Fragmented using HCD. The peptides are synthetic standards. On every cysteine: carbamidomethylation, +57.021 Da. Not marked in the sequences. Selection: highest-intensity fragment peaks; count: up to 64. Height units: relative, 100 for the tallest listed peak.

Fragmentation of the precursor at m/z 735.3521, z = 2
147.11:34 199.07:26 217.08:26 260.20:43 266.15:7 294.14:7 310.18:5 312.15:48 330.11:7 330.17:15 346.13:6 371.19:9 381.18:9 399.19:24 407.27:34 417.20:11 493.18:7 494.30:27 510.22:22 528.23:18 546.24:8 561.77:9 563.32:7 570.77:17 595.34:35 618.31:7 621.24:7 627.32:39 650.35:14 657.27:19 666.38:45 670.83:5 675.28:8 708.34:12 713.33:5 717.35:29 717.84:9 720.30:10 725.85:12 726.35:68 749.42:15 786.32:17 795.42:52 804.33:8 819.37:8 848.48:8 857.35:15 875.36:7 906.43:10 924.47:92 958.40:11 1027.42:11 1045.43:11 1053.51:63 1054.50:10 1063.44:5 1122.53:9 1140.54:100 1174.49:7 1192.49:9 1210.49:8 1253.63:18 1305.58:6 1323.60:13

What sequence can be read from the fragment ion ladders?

Precursor record: m/z 735.3521 | charge 2+ | neutral mass 1468.690 Da.

The y series is read from the C-terminus and starts from water plus a proton (19.018):
y1 147.11: +128.09 = K
y2 260.20: +113.09 = L/I
y3 407.27: +147.07 = F
y4 494.30: +87.03 = S
y5 595.34: +101.04 = T
y6 666.38: +71.04 = A
y7 795.42: +129.04 = E
y8 924.47: +129.05 = E
y9 1053.51: +129.04 = E
y10 1140.54: +87.03 = S
y11 1253.63: +113.09 = L/I
Intact peptide (MH+) less the final y ion: 216.07 = tentatively D + T, or E + S, order unknown

Here is the b series, read from the N-terminus and starting from a proton (1.007):
b2 217.08: +216.07 = tentatively D + T, or E + S, order unknown
b3 330.17: +113.09 = L/I
b4 417.20: +87.03 = S
b5 546.24: +129.04 = E
b6 675.28: +129.04 = E
b7 804.33: +129.05 = E
b8 875.36: +71.03 = A
b10 1063.44: +188.08 = tentatively G + M, or S + T, order unknown
b12 1323.60: +260.16 = tentatively F + L/I, order unknown
From the last b ion to the whole peptide (MH+, less water): 128.09 = K

These steps get as far as <216.07>LSEEEATSFLK, leaving the gaps open. Each L may be isoleucine.

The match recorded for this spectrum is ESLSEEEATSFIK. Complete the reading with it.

Gap 216.07 -> ES (216.075)
Total: 1468.693 Da calculated, 1468.690 Da from the precursor.

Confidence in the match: 0.99
Explained peaks:
* 147.11 = y1
* 260.20 = y2
* 407.27 = y3
* 494.30 = y4
* 595.34 = y5
* 666.38 = y6
* 795.42 = y7
* 924.47 = y8
* 1053.51 = y9
* 1140.54 = y10
* 570.77 = y10^2
* 1253.63 = y11
* 627.32 = y11^2
* 670.83 = y12^2
* 217.08 = b2
* 330.17 = b3
* 417.20 = b4
* 546.24 = b5
* 675.28 = b6
* 804.33 = b7
* 875.36 = b8
* 1063.44 = b10
* 1323.60 = b12
* 1122.53 = y10-H2O
* 561.77 = y10-H2O^2
* 618.31 = y11-H2O^2
* 199.07 = b2-H2O
* 312.15 = b3-H2O
* 399.19 = b4-H2O
* 528.23 = b5-H2O
* 657.27 = b6-H2O
* 786.32 = b7-H2O
* 857.35 = b8-H2O
* 958.40 = b9-H2O
* 1045.43 = b10-H2O
* 1192.49 = b11-H2O
* 1305.58 = b12-H2O
* 726.35 = parent-H2O^2
* 346.13 = int. SEE